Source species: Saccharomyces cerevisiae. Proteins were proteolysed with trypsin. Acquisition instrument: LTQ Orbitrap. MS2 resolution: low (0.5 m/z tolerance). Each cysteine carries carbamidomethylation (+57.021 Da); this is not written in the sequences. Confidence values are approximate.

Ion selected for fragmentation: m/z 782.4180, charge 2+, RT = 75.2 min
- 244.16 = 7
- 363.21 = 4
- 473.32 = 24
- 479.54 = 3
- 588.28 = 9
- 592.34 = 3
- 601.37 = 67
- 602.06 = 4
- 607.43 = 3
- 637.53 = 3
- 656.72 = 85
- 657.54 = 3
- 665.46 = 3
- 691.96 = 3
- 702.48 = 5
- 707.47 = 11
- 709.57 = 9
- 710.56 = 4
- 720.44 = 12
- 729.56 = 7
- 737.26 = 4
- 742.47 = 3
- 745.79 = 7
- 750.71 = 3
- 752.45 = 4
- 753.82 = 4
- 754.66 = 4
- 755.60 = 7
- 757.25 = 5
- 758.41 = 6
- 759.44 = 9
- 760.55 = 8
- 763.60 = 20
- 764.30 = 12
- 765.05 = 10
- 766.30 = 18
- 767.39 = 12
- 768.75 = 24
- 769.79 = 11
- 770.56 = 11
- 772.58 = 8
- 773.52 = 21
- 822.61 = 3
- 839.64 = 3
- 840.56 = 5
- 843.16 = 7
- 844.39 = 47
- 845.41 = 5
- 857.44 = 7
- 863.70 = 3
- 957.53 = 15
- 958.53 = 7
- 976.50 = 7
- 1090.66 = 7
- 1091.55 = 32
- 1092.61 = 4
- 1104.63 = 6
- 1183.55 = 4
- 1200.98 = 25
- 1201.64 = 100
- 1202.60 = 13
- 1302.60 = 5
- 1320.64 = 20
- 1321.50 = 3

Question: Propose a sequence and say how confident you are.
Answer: {"SFQPFIHLDTQPK[+6.0201]": "very strong"}

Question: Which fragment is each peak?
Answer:
363.21: b3
601.37: y10²⁺
607.43: b5
665.46: y11²⁺
702.48: b6-H2O
707.47: y6
720.44: b6
773.52: prec-H2O²⁺
844.39: y7
845.41: y7 iso1
857.44: b7
957.53: y8
958.53: y8 iso1
1104.63: y9
1183.55: y10-H2O
1201.64: y10
1202.60: y10 iso1

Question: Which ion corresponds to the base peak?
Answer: For m/z 1201.64, the assignment is y10: the last 10 residues (PFIHLDTQPK), charge 1+.

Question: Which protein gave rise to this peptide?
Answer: Dolichyl-diphosphooligosaccharide--protein glycosyltransferase subunit OST5 (OST5, Q92316), residues 15 to 27.

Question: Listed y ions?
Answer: y6, y7, y8, y9, y10 and y11.

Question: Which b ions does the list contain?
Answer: b3, b5, b6 and b7.